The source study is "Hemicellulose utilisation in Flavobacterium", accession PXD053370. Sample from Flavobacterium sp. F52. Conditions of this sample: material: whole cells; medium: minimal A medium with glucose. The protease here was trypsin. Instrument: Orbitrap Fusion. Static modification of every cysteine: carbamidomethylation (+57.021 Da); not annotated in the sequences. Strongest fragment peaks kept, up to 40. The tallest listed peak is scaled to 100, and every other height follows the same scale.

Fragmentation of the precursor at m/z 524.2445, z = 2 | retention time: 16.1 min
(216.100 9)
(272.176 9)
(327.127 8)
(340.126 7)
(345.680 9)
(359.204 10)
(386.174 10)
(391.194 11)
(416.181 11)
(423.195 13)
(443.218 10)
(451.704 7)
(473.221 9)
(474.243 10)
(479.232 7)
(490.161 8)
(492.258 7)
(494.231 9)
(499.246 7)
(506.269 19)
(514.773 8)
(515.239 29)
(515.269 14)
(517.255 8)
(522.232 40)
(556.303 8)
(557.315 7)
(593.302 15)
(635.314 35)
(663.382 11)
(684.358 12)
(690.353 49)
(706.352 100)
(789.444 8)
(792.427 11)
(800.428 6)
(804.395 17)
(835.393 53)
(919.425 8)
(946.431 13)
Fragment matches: y3 +SPR at 359.20, y4 +F at 506.27, y5 +S at 593.30, y6 +P at 690.35, y6²⁺ at 345.68, y7 +N at 804.40, y8 +D at 919.43, y8-NH3²⁺ at 451.70, b3-H2O at 340.13, a2 at 216.10, prec-H2O²⁺ at 515.24, int(DNP) at 327.13
Putative peptide: QDNPSFSPR
Probability correct: 99%
PTMs: none; Precursor error: -3.5 ppm; Backbone bonds with an ion: 6 of 8; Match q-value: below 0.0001; Order not fixed by the main ion series: S7-R9